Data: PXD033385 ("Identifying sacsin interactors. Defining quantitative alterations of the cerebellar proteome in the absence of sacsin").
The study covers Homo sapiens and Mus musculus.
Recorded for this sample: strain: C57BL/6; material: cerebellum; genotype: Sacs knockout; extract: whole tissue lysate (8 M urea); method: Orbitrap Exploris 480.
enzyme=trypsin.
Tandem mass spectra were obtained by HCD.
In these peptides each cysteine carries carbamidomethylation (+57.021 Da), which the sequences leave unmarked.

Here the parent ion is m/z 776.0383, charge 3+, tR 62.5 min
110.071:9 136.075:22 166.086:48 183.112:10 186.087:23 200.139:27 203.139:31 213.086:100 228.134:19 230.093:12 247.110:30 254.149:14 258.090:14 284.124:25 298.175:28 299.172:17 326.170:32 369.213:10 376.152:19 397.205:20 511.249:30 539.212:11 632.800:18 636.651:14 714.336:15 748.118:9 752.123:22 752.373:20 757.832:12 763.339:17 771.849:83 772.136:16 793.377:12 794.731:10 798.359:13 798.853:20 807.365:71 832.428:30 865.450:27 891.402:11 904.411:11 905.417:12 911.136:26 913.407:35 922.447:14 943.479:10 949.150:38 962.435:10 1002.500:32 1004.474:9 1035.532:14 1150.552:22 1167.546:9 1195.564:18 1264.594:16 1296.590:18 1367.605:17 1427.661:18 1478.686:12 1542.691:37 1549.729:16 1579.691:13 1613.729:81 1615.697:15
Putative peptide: VM[Oxidation]EYINRLDNYDAPDIANIA (0.99)
Molecular formula: C101H156N26O35S; Mass error: -0.7 ppm; Matched intensity: 64%; Cleavages seen: 12 of 19; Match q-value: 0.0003; Measured neutral mass: 2325.093 Da; Peptide ends: one end was not made by the enzyme; Order taken from the database: V1-M2, I5-R7, P14-D15, I16-N18, I19-A20
Fragment assignments:
136.08,Y immonium
183.11,b2-CH4SO+
186.09,int(AN)
200.14,int(IN-CO)
203.14,y2+
213.09,int(PD)
228.13,int(IN)
247.11,b2+
284.12,int(DAP)
299.17,y3-H2O+
326.17,int(PDI)
376.15,b3+
397.21,int(APDI)
511.25,int(PDIAN)
539.21,b4+
632.80,b10++
714.34,b11++
763.34,b12-NH3++
771.85,b12++
798.36,b13-H2O++
798.85,b13-NH3++
807.37,b13++
904.41,b15-H2O++
905.42,b7-NH3+
913.41,b15++
922.45,b7+
1035.53,b8+
1150.55,b9+
1264.59,b10+
1427.66,b11+
1478.69,b12-CH4SO+
1542.69,b12+
1549.73,b13-CH4SO+
1613.73,b13+